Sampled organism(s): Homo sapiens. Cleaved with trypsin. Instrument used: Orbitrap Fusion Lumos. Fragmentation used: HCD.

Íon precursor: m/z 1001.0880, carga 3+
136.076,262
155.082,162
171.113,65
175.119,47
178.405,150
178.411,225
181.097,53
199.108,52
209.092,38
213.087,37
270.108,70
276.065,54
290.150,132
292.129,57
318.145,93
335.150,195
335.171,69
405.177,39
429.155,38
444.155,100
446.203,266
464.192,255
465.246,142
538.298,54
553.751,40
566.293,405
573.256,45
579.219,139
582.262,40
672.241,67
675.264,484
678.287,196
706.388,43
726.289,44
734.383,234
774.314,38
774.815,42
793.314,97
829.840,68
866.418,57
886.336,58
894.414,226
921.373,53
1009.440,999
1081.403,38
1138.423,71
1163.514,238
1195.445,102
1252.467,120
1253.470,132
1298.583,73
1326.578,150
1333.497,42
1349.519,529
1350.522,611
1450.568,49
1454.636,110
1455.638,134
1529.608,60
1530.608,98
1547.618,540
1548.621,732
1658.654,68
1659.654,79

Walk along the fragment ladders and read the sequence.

The precursor has m/z 1001.0880 and charge 3+, which gives a neutral mass of 3000.242 Da.

We read the y series from the C-terminus, starting from water plus a proton (19.018):
y1 175.119: +156.101 = R
y2 335.150: +160.031 = C(+57.02)
y3 464.192: +129.042 = E
y4 579.219: +115.027 = D
y5 678.287: +99.068 = V
y6 793.314: +115.027 = D
y7 921.373: +128.059 = Q
y8 1081.403: +160.030 = C(+57.02)
y9 1138.423: +57.020 = G
y10 1195.445: +57.022 = G
y11 1252.467: +57.022 = G
y12 1349.519: +97.052 = P
y13 1450.568: +101.049 = T
y14 1547.618: +97.050 = P
Remaining mass between the last y ion and MH+: 1453.63 = a gap, not read here

In the b series, reading runs from the N-terminus and begins at a proton (1.007):
b1 465.246: +464.239 = C(+57.02) with the terminal +304.21
b2 566.293: +101.047 = T
b4 734.383: +168.090 = a gap that could be A + P
b5 894.414: +160.031 = C(+57.02)
b6 1009.440: +115.026 = D
b8 1163.514: +154.074 = a gap that could be G + P
b9 1326.578: +163.064 = Y
b10 1454.636: +128.058 = Q

Result: [TMTpro]-C[Carbamidomethyl]T[168.090]C[Carbamidomethyl]D[154.074]YQPTPGGGC[Carbamidomethyl]QDVDEC[Carbamidomethyl]R, incomplete where a mass is shown.

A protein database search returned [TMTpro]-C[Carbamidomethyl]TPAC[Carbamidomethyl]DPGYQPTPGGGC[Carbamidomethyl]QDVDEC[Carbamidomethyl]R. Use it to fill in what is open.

168.090 Da is PA, whose residues add up to 168.090.
154.074 Da is PG, whose residues add up to 154.074.
Calculated mass 3000.243 Da; observed 3000.242 Da.

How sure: very strong
Identified fragments:
136.076 → imm Y
155.082 → internal-PG
171.113 → internal-TP-CO
175.119 → y1+
181.097 → internal-TP-H2O
199.108 → internal-TP
213.087 → internal-DP
270.108 → internal-DPG
276.065 → internal-C[Carbamidomethyl]D
292.129 → internal-YQ
318.145 → internal-PGY
335.150 → y2+
429.155 → internal-PGGGC[Carbamidomethyl]
444.155 → internal-PAC[Carbamidomethyl]D
446.203 → internal-PGYQ
464.192 → y3+
465.246 → b1+
538.298 → a2+
566.293 → b2+
579.219 → y4+
675.264 → y12++
678.287 → y5+
706.388 → a4+
734.383 → b4+
774.314 → y14++
774.815 → y14++ iso1
793.314 → y6+
866.418 → a5+
894.414 → b5+
921.373 → y7+
1009.440 → b6+
1081.403 → y8+
1138.423 → y9+
1163.514 → b8+
1195.445 → y10+
1252.467 → y11+
1253.470 → y11+ iso1
1298.583 → a9+
1326.578 → b9+
1349.519 → y12+
1350.522 → y12+ iso1
1450.568 → y13+
1454.636 → b10+
1455.638 → b10+ iso1
1529.608 → y14-H2O+
1530.608 → y14-NH3+
1547.618 → y14+
1548.621 → y14+ iso1
1658.654 → y15-NH3+
1659.654 → y15-NH3+ iso1